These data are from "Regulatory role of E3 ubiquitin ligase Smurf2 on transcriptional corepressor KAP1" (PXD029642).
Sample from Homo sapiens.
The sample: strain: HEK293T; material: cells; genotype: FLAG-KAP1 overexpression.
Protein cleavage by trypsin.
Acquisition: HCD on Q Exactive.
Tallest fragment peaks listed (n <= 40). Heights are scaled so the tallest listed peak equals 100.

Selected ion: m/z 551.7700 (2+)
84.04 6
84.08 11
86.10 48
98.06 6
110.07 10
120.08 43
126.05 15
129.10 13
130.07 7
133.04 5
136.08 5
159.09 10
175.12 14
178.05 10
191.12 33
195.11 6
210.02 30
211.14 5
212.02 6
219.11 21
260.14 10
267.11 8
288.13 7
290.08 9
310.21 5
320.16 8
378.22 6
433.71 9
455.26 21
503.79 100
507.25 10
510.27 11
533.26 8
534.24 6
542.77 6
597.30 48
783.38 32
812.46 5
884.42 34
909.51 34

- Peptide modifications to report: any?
  No, nothing to report.

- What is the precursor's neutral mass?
  From (m/z − 1.00728) × 2 we get 1101.525 Da.

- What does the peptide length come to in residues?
  Number of residues: 9.

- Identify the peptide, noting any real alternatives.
  * AFTWSSTFR (confidence 99%)

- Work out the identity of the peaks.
  120.08 imm. F | 159.09 imm. W | 175.12 y(1)+ | 191.12 a(2)+ | 219.11 b(2)+ | 260.14 int(TW-CO) | 288.13 int(TW) | 320.16 b(3)+ | 433.71 y(7)-H2O++ | 507.25 y(8)-H2O++ | 510.27 y(4)+ | 542.77 parent-H2O++ | 597.30 y(5)+ | 783.38 y(6)+ | 884.42 y(7)+

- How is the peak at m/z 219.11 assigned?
  mz=219.11; ion=b(2)+; description=the first 2 residues (AF), charge 1+

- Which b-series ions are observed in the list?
  b2 and b3.

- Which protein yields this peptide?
  Zinc finger protein 57 (ZNF57, Q68EA5), residues 372 to 380.

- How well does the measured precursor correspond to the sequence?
  From the calculated m/z, 551.7694, an error of +1.0 ppm follows.